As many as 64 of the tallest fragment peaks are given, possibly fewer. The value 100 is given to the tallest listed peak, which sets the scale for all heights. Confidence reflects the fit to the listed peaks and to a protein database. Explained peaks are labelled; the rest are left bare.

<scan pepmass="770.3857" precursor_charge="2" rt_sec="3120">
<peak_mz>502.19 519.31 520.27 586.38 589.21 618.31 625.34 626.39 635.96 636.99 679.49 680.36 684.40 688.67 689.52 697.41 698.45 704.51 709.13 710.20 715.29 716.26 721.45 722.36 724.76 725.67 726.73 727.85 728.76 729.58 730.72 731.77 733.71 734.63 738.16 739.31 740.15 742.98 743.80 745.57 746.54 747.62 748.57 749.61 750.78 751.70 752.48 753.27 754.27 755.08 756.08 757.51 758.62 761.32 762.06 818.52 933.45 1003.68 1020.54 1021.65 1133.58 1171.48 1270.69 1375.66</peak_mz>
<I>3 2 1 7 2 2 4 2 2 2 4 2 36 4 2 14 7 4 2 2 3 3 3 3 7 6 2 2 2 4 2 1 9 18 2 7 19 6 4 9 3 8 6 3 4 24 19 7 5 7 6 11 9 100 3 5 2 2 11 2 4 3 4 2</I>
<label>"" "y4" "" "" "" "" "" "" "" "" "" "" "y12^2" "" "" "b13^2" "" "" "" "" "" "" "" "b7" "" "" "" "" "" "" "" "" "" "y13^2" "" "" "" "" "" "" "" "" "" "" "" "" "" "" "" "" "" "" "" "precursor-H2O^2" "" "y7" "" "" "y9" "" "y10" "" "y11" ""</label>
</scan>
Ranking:
  ATPHISDSIVNEEK | 0.99
Modified residues: none
Molecular formula: C65H106N18O25
Error: -0.5 ppm
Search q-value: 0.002
Protein match: Ribosomal lysine N-methyltransferase 3 (RKM3, P38222)
Protein positions: 473-486
Taxon: Saccharomyces cerevisiae
Neutral mass: 1538.757 Da
Residues whose order the peaks leave open: S6-D7, S8-V10, N11-E13

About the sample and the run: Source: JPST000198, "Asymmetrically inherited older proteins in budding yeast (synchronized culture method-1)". The sample was sourced from Saccharomyces cerevisiae. The sample: material: daughter cells; treatment: alpha-factor synchronization; time: one cell cycle after G1 release; fraction: fraction 6. Proteolysis: trypsin. The spectra were recorded on LTQ Orbitrap. Fragments were measured at unit resolution, so match them within 0.5 m/z.